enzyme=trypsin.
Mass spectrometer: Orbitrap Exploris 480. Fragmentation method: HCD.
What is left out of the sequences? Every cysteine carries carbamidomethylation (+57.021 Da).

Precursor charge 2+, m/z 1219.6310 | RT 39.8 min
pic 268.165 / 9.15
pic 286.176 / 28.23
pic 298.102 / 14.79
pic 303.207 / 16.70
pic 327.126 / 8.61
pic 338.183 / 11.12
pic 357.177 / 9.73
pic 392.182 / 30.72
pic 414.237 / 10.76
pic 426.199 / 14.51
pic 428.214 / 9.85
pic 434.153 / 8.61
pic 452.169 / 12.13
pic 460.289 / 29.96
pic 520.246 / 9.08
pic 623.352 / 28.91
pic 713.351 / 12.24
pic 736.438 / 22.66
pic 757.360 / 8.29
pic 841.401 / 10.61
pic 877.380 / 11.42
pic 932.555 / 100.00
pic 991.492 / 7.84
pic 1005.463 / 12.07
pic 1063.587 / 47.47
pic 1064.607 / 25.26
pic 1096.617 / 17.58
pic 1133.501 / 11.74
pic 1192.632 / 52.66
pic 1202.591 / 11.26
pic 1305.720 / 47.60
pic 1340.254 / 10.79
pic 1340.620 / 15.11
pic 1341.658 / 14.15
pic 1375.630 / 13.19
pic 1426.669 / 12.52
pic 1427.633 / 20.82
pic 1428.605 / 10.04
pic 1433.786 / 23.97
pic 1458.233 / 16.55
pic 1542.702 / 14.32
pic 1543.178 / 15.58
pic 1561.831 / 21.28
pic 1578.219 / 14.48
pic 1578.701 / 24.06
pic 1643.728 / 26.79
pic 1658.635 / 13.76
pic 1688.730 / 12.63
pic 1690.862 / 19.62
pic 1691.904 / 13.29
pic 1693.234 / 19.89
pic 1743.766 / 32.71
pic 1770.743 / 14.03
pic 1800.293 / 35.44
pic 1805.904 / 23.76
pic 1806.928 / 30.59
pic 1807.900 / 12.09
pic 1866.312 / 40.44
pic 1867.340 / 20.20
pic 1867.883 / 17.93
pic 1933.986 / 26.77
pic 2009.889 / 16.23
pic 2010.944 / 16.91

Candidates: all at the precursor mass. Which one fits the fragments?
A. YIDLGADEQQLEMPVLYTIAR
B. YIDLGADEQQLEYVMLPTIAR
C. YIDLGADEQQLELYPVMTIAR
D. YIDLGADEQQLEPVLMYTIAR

YIDLGADEQQLEMPVLYTIAR, option A. b and y ions matched in the spectrum: 17 for A, 14 for B, 14 for C and 15 for D.

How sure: fairly high, 90%
Peak identities: internal TIA-H2O = 268.17, internal TIA = 286.18, internal DLGA = 357.18, b_3 = 392.18, y_4 = 460.29, y_5 = 623.35, y_6 = 736.44, b_8 = 877.38, y_8 = 932.56, b_9 = 1005.46, y_9 = 1063.59, b_10 = 1133.50, y_10 = 1192.63, y_11 = 1305.72, b_12 = 1375.63, y_12 = 1433.79, y_13 = 1561.83, y_14 = 1690.86, y_15 = 1805.90, y_17 = 1933.99